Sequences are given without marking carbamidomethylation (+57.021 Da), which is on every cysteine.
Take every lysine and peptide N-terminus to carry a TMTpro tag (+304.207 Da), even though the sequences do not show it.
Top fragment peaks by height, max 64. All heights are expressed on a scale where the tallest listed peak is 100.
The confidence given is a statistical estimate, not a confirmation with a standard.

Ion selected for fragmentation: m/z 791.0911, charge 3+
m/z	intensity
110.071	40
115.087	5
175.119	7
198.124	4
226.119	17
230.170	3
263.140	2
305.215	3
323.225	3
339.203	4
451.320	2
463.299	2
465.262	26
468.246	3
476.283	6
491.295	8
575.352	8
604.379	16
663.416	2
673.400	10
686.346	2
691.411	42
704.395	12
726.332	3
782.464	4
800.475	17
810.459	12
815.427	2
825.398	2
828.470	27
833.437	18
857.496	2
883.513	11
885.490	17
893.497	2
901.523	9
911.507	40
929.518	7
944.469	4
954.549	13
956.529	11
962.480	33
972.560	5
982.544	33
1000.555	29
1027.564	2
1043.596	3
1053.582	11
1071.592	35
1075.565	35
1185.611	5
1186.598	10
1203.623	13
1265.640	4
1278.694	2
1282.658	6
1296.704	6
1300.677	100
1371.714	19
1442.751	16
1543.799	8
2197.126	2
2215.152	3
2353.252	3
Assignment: WLSHTAAPQIEEEVSLTR
Estimated confidence: very strong, 99%
Precursor error: +0.4 ppm; Intensity explained: 88%; Cleavages seen: 15 of 17; Source protein: Nuclear pore complex protein Nup98-Nup96 (Nup98, P49793); Measured neutral mass: 2370.251 Da; Order not shown by the fragments: S15-T17
What each peak is:
110.071	40	H immonium
115.087	5	none
175.119	7	y1
198.124	4	int. PQ-28
226.119	17	int. PQ
230.170	3	none
263.140	2	none
305.215	3	cleaved tag
323.225	3	none
339.203	4	int. PQI
451.320	2	none
463.299	2	a1
465.262	26	b5^2
468.246	3	int. PQIE
476.283	6	y4
491.295	8	b1
575.352	8	y5
604.379	16	b2
663.416	2	a3
673.400	10	b3-18
686.346	2	none
691.411	42	b3
704.395	12	y6
726.332	3	int. PQIEEE
782.464	4	none
800.475	17	a4
810.459	12	b4-18
815.427	2	y7-18
825.398	2	none
828.470	27	b4
833.437	18	y7
857.496	2	none
883.513	11	none
885.490	17	none
893.497	2	none
901.523	9	a5
911.507	40	b5-18
929.518	7	b5
944.469	4	y8-18
954.549	13	none
956.529	11	none
962.480	33	y8
972.560	5	a6
982.544	33	b6-18
1000.555	29	b6
1027.564	2	none
1043.596	3	a7
1053.582	11	b7-18
1071.592	35	b7
1075.565	35	y9
1185.611	5	y10-18
1186.598	10	y10-17
1203.623	13	y10
1265.640	4	none
1278.694	2	b9-18
1282.658	6	y11-18
1296.704	6	b9
1300.677	100	y11
1371.714	19	y12
1442.751	16	y13
1543.799	8	y14
2197.126	2	none
2215.152	3	none
2353.252	3	none

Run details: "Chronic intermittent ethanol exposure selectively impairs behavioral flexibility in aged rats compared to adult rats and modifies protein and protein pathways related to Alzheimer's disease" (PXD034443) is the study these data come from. organism=Rattus norvegicus. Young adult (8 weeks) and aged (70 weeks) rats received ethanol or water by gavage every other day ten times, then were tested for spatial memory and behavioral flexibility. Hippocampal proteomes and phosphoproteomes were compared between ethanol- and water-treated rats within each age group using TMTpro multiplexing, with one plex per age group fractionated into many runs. Conditions of this sample: material: hippocampus; time: young adult (8 weeks old at start); tmt mix: ethanol gavage and water gavage rats; fraction: 2. The enzyme used for digestion was trypsin. Spectrometer: Q Exactive HF.